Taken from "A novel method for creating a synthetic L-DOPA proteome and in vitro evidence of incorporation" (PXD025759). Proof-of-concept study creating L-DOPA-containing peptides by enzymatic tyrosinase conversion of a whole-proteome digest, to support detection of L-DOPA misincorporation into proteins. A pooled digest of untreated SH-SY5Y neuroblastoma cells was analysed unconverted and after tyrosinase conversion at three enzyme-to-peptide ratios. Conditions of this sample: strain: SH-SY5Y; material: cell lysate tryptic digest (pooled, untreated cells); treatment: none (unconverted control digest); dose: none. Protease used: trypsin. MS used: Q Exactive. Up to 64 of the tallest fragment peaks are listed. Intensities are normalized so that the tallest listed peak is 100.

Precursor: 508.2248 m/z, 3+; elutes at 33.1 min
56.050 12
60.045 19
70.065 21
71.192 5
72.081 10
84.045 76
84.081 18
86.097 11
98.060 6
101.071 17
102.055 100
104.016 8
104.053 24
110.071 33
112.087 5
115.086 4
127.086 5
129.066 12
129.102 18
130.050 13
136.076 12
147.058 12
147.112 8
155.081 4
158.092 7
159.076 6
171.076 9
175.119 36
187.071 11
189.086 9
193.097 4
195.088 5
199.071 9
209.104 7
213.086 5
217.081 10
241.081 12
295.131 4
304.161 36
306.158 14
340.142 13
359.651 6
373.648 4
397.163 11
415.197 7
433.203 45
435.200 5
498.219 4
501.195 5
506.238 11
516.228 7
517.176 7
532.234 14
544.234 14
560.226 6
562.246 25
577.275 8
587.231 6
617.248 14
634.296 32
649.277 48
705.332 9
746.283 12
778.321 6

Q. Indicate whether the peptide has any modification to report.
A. Yes. Modification(s): propionamide on C5.

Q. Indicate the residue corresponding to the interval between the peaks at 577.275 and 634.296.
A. The gap amounts to 57.021; the matching residue is glycine (G) at residue mass 57.021.

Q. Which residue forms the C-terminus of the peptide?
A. Arginine (R)

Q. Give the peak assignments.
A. 175.119 [y1], 306.158 [y2], 435.200 [y3], 506.238 [y4], 577.275 [y5], 634.296 [y6], 705.332 [y7], 516.228 [b4], 158.092 [y1-NH3], 560.226 [y10-NH3++], 498.219 [b4-H2O], 84.045 [immonium E-H2O], 84.081 [immonium K-NH3], 101.071 [immonium Q], 102.055 [immonium E], 104.053 [immonium M], 112.087 [immonium R-NH3]

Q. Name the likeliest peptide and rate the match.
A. KEEEC(pam)QAGAAEMR
Match confidence: 99%
Another precursor seems to contribute: MAHGYGEESEEER, charge 3, m/z 508.54; its peaks: 304.161 [y2], 340.142 [b3], 397.163 [b4], 433.203 [y3], 562.246 [y4], 617.248 [b6], 649.277 [y5], 778.321 [y6]